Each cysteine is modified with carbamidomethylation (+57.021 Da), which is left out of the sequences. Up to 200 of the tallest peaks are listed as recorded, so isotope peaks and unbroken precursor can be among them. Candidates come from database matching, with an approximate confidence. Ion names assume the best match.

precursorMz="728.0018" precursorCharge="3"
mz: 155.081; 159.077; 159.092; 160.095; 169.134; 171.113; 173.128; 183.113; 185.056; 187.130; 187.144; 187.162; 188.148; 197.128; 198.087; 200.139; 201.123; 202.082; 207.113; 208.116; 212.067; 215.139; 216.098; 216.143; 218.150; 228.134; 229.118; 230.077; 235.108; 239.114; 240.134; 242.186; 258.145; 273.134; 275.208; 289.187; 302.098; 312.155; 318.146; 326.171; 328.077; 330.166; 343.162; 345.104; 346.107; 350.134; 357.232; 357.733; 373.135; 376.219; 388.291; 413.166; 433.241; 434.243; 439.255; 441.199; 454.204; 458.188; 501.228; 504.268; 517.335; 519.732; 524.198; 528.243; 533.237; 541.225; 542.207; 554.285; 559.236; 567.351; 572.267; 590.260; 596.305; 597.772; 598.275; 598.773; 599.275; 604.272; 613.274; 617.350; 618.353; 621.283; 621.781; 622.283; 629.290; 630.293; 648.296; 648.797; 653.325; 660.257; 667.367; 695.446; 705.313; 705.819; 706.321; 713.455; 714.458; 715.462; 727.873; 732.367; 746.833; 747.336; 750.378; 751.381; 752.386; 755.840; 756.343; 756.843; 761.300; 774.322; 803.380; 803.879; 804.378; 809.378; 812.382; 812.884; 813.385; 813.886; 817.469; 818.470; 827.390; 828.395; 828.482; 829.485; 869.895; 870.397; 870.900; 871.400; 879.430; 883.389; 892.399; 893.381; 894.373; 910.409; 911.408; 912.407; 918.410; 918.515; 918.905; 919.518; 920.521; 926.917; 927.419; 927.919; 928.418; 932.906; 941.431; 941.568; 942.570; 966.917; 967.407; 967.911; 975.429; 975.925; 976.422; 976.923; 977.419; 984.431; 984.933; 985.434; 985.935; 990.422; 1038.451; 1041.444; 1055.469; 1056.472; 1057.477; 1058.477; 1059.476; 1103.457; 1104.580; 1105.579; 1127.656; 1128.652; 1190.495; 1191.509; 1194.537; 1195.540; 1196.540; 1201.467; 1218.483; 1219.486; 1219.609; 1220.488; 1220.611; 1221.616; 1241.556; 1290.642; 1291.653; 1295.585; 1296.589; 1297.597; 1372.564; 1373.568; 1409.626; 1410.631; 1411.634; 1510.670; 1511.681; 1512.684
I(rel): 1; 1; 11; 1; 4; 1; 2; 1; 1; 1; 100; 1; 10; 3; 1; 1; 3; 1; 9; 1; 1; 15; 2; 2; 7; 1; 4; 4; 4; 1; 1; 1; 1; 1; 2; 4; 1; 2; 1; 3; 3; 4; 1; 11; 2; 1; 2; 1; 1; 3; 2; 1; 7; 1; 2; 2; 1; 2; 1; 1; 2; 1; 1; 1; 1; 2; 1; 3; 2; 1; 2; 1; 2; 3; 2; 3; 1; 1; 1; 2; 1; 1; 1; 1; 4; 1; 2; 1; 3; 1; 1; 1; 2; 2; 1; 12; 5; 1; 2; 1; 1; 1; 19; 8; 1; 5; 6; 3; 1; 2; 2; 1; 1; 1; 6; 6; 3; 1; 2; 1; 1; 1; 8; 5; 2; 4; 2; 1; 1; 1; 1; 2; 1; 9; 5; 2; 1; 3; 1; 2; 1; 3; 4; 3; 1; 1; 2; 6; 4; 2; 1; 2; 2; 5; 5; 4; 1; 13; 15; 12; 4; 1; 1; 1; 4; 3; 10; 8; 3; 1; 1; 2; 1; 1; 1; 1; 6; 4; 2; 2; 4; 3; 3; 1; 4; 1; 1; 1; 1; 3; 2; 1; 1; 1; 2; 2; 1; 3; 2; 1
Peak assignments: nothing assigned
Hits: no reliable match

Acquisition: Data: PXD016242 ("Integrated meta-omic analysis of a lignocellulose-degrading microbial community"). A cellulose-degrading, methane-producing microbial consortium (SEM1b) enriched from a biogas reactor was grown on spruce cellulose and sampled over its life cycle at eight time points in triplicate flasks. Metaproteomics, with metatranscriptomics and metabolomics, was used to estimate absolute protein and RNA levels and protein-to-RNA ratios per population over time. Sample conditions: organism: SEM1b microbial consortium (Ruminiclostridium thermocellum, Coprothermobacter proteolyticus, Methanothermobacter thermautotrophicus and others); material: cells from culture; medium: spruce cellulose medium; time: 38 h. Protease for the digest: trypsin. Tandem mass spectra were obtained on Q Exactive by means of HCD fragmentation.